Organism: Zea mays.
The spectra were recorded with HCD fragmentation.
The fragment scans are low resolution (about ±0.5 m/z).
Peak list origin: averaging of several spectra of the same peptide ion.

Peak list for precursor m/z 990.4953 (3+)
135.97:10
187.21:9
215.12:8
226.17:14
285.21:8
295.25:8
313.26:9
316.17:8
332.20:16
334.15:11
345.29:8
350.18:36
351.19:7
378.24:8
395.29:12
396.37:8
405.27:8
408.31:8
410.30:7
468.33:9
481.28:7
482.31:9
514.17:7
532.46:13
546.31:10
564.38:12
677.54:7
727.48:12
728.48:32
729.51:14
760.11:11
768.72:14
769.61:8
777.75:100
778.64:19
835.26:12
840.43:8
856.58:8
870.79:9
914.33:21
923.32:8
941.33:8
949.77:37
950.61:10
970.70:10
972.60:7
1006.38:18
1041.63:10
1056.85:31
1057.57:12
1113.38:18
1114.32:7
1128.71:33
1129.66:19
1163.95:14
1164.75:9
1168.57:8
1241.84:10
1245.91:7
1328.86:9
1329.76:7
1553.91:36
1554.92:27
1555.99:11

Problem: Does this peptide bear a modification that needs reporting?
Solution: No modification to report.

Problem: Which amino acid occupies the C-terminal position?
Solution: That is lysine (K).

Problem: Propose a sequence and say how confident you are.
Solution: {"FSDMYTLTIASADPQSISANKPVHFTK": 0.99}

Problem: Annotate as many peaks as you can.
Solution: y14²⁺ at 777.75 | y18²⁺ at 949.77 | b3 at 350.18 | y14 at 1553.91 | y10 at 1128.71 | y6 at 728.48 | y20²⁺ at 1056.85 | y14 13C at 1554.92 | y17²⁺ at 914.33 | y10 13C at 1129.66 | y19²⁺ at 1006.38 | y21²⁺ at 1113.38 | b3-H2O at 332.20 | y22²⁺ at 1163.95 | y6 13C at 729.51 | y14-H2O²⁺ at 768.72 | y4 at 532.46 | y3 at 395.29 | y15²⁺ at 835.26 | b20²⁺ at 1057.57 | y11 at 1241.84 | y8 at 970.70 | y9 at 1041.63 | y12 at 1328.86 | y16²⁺ at 870.79 | y3-NH3 at 378.24 | b7-H2O at 840.43 | y5²⁺ at 316.17 | y7 at 856.58 | b4 at 481.28 | b3 13C at 351.19 | y12 13C at 1329.76

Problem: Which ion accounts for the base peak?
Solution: The signal at m/z 777.75 corresponds to y14²⁺, namely the last 14 residues (PQSISANKPVHFTK), charge 2+.

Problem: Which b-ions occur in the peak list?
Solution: b3, b4 and b20.